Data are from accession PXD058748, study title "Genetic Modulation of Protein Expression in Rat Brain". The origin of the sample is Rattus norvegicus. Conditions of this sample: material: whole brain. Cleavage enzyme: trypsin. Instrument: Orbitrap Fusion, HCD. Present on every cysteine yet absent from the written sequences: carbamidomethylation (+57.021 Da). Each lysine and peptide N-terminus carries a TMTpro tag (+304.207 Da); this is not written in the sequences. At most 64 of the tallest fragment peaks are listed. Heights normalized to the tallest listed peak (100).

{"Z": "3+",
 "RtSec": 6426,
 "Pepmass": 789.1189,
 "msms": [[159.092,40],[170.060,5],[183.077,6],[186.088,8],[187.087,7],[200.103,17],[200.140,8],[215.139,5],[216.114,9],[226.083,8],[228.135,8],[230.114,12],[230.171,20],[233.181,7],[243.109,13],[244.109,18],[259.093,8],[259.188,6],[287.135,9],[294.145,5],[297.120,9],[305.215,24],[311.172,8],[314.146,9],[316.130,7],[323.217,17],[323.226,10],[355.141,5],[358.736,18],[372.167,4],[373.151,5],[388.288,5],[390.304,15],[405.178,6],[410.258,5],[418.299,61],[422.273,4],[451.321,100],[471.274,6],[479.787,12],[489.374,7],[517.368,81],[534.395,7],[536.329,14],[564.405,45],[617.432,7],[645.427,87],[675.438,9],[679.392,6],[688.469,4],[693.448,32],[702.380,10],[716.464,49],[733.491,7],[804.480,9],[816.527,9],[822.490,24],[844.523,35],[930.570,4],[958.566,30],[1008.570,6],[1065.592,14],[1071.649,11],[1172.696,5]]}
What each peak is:
y1: 451.321
y2: 564.405
y3: 693.448
y4: 822.490
y5: 1008.570
y6: 1065.592
b1: 418.299
b2: 517.368
b3: 645.427
b4: 716.464
b5: 844.523
b6: 958.566
b7: 1071.649
b8: 1172.696
y3-H2O: 675.438
y4-H2O: 804.480
a1: 390.304
a2: 489.374
a3: 617.432
a4: 688.469
a5: 816.527
a6: 930.570
int(QG): 186.088
int(QA): 200.103
int(VQ-CO): 200.140
int(LT): 215.139
int(GW-CO): 216.114
int(VQ): 228.135
int(TQ): 230.114
int(QN): 243.109
int(GW): 244.109
int(EE): 259.093
int(TQG): 287.135
int(AQN): 314.146
int(WE): 316.130
int(GWE-H2O): 355.141
int(QGW): 372.167
int(GWE): 373.151
imm(W): 159.092
cleaved tag: 305.215
Best match: LVQAQNLTQGWEEIK
Certainty: 99%
Theoretical neutral mass: 2364.3298 Da
From protein: Spectrin repeat containing nuclear envelope protein 1 (Syne1, A0ABK0LEP2)